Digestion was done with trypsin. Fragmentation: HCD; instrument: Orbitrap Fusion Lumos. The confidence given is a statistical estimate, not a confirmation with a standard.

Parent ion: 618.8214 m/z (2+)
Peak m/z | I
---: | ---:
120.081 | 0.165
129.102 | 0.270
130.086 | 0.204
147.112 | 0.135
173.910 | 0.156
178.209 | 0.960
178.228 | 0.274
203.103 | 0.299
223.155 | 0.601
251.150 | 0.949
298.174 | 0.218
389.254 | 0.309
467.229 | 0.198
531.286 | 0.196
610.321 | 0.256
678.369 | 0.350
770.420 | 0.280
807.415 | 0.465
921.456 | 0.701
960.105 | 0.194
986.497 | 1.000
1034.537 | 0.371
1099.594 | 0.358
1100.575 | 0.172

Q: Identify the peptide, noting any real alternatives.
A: HLTDAYFK(gg)K
Conf.: confident, 99%

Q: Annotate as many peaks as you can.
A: {"120.081": "immonium F", "129.102": "y1-H2O", "130.086": "y1-NH3", "147.112": "y1", "223.155": "a2", "251.150": "b2", "389.254": "y2", "467.229": "b4", "770.420": "y5", "986.497": "y7", "1099.594": "y8"}

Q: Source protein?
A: Large ribosomal subunit protein eL6 (RPL6, Q02878), residues 211 to 219.